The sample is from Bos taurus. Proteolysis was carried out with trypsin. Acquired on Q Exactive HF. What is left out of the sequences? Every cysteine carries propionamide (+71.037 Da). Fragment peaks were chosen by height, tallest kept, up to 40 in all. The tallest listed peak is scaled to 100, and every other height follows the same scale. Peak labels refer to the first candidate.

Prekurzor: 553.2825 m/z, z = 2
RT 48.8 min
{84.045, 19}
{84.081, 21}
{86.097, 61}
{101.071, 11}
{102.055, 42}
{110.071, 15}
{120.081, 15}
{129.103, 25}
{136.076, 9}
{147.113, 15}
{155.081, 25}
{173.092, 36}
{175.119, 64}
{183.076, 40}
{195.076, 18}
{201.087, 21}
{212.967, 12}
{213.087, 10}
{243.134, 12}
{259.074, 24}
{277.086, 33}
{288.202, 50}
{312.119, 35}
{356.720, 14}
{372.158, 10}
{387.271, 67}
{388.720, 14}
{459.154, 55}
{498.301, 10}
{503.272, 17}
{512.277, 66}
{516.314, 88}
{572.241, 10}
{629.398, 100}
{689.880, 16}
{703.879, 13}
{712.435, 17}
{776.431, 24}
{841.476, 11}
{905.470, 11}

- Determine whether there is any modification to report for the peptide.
  Yes. Modification entry: oxidation on M4.

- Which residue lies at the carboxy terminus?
  Arginine (R)

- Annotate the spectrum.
  175.119 y(1) +R, 288.202 y(2) +L, 387.271 y(3) +V, 516.314 y(4) +E, 629.398 y(5) +L, 776.431 y(6) +M[Oxidation], 388.720 y(6)(2+), 905.470 y(7) +E, 201.087 b(2) +EA, 498.301 y(4)-H2O, 712.435 y(6)-CH4SO, 356.720 y(6)-CH4SO(2+), 841.476 y(7)-CH4SO, 183.076 b(2)-H2O, 312.119 b(3)-H2O, 459.154 b(4)-H2O, 572.241 b(5)-H2O, 102.055 a(1), 173.092 a(2), 243.134 int(LE), 259.074 int(EM[Oxidation]-H2O), 277.086 int(EM[Oxidation]), 84.045 immonium E-H2O, 86.097 immonium L/I

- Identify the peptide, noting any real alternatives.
  * EAEM[Oxidation]LEVLR: high

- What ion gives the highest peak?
  It is y(5) at m/z 629.398: the last 5 residues (LEVLR), charge 1+.